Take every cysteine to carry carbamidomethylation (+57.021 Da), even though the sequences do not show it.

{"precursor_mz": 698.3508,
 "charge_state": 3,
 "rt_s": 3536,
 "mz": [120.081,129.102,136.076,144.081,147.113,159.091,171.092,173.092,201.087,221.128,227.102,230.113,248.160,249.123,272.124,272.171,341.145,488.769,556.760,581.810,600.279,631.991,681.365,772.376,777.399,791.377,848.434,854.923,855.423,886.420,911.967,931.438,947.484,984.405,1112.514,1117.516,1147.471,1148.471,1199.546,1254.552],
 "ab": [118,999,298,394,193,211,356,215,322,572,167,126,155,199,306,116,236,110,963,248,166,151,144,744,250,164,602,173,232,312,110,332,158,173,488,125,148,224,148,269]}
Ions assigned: {"129.10": "y1-H2O", "848.43": "y8", "931.44": "b9", "201.09": "b2", "272.12": "b3", "777.40": "y7", "581.81": "y10^2", "855.42": "y15^2 13C", "173.09": "a2", "159.09": "imm W", "147.11": "y1", "854.92": "y15^2", "248.16": "y2", "1117.52": "b10", "488.77": "y9^2"}
Sequences that fit:
  AEALKDSTDWKATADELTK | secure, 99%
Mods: none; Cleavages seen: 9 of 18; Precursor neutral mass: 2092.031 Da; Order not shown by the fragments: A1-E2, K5-D9, T13-L17

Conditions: Proteins were subjected to digestion with trypsin. The spectra come from Orbitrap Exploris 480, and fragmentation was by HCD.